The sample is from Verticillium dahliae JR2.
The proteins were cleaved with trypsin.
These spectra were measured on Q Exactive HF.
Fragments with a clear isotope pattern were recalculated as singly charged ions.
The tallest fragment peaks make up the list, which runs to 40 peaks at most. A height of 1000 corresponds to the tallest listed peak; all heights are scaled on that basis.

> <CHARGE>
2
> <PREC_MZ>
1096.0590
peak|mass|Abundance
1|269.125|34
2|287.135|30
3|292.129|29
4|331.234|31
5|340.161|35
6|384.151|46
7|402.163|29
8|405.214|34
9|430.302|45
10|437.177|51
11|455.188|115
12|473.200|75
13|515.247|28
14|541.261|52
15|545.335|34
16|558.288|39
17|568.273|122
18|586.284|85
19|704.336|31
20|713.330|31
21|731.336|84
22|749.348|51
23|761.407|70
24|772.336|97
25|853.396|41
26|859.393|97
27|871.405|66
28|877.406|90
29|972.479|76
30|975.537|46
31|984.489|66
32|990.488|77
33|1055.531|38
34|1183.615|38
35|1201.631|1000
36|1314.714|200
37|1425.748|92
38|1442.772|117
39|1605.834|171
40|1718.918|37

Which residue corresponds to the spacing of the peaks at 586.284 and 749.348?
The interval measures 163.064 and matches tyrosine (Y), residue mass 163.063.

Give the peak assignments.
331.234: y3 +LAK; 430.302: y4 +V; 545.335: y5 +D; 761.407: y7 +SE; 975.537: y9 +TL; 1201.631: y11 +PE; 1314.714: y12 +I; 1442.772: y13 +Q; 1605.834: y14 +Y; 1718.918: y15 +L; 287.135: b4; 473.200: b6 +AD; 586.284: b7 +L; 749.348: b8 +Y; 877.406: b9 +Q; 990.488: b10 +I; 1183.615: y11-H2O; 1425.748: y13-NH3; 269.125: b4-H2O; 340.161: b5-H2O; 455.188: b6-H2O; 568.273: b7-H2O; 731.336: b8-H2O; 859.393: b9-H2O; 972.479: b10-H2O; 558.288: a7; 292.129: internal-YQ; 405.214: internal-LYQ

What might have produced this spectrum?
AGGTADLYQIPETLSEDVLAK (prob. 98%)